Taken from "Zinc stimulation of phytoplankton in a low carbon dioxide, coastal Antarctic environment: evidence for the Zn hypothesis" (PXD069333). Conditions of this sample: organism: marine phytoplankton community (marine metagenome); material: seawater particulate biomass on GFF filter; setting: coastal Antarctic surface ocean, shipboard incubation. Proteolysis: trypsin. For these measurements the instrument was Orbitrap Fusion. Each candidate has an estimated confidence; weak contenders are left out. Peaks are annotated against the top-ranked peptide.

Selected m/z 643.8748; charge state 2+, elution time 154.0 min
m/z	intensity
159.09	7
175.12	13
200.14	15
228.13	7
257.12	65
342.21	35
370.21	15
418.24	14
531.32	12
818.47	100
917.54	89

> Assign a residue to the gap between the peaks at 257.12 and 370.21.
The two peaks differ by 113.09; this matches leucine or isoleucine (L/I), residue mass 113.08.

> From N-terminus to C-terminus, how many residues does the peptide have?
Length: 13 residues.

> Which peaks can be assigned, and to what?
{"175.12": "y1 +R", "418.24": "y4 +ATA", "531.32": "y5 +I", "818.47": "y8 +SSI", "917.54": "y9 +V", "257.12": "b3 +AAN", "370.21": "b4 +I", "342.21": "a4", "200.14": "int NI-CO", "228.13": "int NI"}

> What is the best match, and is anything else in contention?
1) AANIVSSIIATAR, 99%

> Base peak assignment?
The m/z 818.47 peak is y8, meaning the last 8 residues (SSIIATAR), charge 1+.